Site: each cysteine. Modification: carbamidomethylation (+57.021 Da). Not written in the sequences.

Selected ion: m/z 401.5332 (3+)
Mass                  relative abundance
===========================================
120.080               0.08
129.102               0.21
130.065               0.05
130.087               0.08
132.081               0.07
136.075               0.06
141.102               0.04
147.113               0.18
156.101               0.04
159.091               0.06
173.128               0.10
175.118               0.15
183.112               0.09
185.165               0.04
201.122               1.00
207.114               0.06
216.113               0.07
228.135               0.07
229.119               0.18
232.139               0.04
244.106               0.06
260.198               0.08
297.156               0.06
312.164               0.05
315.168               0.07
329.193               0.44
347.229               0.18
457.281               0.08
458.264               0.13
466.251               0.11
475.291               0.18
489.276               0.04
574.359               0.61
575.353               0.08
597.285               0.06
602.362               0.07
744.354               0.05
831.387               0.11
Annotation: 329.19 = y3 | 175.12 = y1 | 831.39 = y7 | 466.25 = y4 | 120.08 = imm F | 597.29 = y5 | 159.09 = imm W | 312.16 = y3-NH3 | 744.35 = y6 | 232.14 = y2
Rank 1: KGWSFMHPGR, 99%
Mods: none
Error: -3.1 ppm
Intensity explained: 22%
Protein match: Procollagen-lysine,2-oxoglutarate 5-dioxygenase 2 (Plod2, Q811A3)
Position in protein: 704-713
Protein's organism: Rattus norvegicus

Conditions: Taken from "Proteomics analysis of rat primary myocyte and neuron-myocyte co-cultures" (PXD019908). The sample was obtained from Rattus norvegicus. The digesting enzyme was trypsin. The instrument was Q Exactive.